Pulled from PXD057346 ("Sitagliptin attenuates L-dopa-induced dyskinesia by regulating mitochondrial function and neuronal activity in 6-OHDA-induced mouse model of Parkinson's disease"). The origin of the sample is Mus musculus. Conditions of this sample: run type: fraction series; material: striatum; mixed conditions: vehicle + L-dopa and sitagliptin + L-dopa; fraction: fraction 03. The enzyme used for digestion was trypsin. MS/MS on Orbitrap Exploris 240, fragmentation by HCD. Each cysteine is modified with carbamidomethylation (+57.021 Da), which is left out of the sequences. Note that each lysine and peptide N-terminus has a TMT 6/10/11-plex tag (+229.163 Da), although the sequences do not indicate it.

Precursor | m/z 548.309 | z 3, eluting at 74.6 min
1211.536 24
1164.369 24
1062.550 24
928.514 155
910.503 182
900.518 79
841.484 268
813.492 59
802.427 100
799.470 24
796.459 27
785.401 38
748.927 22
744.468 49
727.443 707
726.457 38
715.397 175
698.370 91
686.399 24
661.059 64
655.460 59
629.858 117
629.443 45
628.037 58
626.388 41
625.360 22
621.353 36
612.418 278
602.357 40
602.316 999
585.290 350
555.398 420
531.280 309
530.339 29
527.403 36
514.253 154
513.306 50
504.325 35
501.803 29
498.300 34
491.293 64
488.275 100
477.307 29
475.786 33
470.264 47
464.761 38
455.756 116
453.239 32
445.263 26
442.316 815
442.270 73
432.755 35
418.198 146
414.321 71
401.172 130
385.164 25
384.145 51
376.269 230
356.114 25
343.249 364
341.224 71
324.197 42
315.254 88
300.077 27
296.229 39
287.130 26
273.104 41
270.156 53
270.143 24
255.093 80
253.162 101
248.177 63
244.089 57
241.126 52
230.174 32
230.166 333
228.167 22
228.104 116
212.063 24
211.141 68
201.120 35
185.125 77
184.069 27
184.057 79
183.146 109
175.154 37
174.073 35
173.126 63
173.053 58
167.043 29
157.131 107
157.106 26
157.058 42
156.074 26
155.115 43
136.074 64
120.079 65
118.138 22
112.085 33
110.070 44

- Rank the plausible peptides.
  1. LVLGDNSLAIREN - almost certain, 99%

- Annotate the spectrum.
  418.20 y3 | 531.28 y4 | 602.32 y5 | 715.40 y6 | 802.43 y7 | 343.25 b1 | 442.32 b2 | 555.40 b3 | 612.42 b4 | 727.44 b5 | 841.48 b6 | 928.51 b7 | 244.09 y2-H2O | 401.17 y3-NH3 | 514.25 y4-NH3 | 585.29 y5-NH3 | 698.37 y6-NH3 | 785.40 y7-NH3 | 910.50 b7-H2O | 315.25 a1 | 414.32 a2 | 527.40 a3 | 813.49 a6 | 900.52 a7 | 157.13 internal LA-CO | 173.05 internal GD | 173.13 internal SL-CO | 185.13 internal LA | 201.12 internal SL | 341.22 internal AIR | 470.26 internal AIRE | 112.09 imm(R-NH3) | 230.17 cleaved tag

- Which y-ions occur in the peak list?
  y3, y4, y5, y6 and y7.

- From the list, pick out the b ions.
  b1, b2, b3, b4, b5, b6 and b7.